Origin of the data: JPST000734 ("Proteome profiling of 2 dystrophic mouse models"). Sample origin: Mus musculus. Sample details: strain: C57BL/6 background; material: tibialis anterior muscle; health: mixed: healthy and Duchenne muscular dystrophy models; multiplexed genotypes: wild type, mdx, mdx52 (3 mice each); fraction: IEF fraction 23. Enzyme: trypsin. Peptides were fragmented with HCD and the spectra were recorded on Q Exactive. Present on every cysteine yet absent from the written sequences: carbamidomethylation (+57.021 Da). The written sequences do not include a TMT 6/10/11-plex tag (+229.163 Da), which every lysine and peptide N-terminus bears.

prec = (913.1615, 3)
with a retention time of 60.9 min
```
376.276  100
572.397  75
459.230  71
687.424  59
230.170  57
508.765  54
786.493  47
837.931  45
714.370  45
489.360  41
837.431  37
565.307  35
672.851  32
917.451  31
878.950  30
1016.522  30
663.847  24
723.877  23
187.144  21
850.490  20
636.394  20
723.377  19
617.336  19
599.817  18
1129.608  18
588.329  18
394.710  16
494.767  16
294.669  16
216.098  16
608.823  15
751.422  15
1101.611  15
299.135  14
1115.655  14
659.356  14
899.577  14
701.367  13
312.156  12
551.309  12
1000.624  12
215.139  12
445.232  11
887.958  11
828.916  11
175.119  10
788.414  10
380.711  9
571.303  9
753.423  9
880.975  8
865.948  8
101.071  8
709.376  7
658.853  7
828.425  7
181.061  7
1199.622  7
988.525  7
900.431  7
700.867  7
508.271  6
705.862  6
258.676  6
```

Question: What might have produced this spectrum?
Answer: SRDAEEVISQTIDTIVDM[Oxidation]IK, 99%

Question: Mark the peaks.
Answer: y1 = 376.276, y2 = 489.360, y3 = 636.394, y4 = 751.422, y5 = 850.490, b3 = 588.329, b3++ = 294.669, b5 = 788.414, b5++ = 394.710, b6 = 917.451, b6++ = 459.230, b7 = 1016.522, b7++ = 508.765, b8 = 1129.608, b8++ = 565.307, b9++ = 608.823, b10++ = 672.851, b11++ = 723.377, b13++ = 837.431, b14++ = 887.958, y3-CH4SO = 572.397, y4-CH4SO = 687.424, y5-CH4SO = 786.493, y6-CH4SO = 899.577, y7-CH4SO = 1000.624, y8-CH4SO = 1115.655, b3-NH3 = 571.303, b6-NH3 = 900.431, b9-NH3 = 1199.622, b9-H2O++ = 599.817, b10-H2O++ = 663.847, b11-H2O++ = 714.370, b13-H2O++ = 828.425, b13-NH3++ = 828.916, b14-H2O++ = 878.950, a7 = 988.525, a8 = 1101.611, int(TI-CO) = 187.144, int(TI) = 215.139, int(SQ) = 216.098, Q immonium = 101.071, cleaved tag = 230.170, b11++ 13C = 723.877, b13++ 13C = 837.931

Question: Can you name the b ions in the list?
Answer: b3, b5, b6, b7, b8, b9, b10, b11, b13 and b14.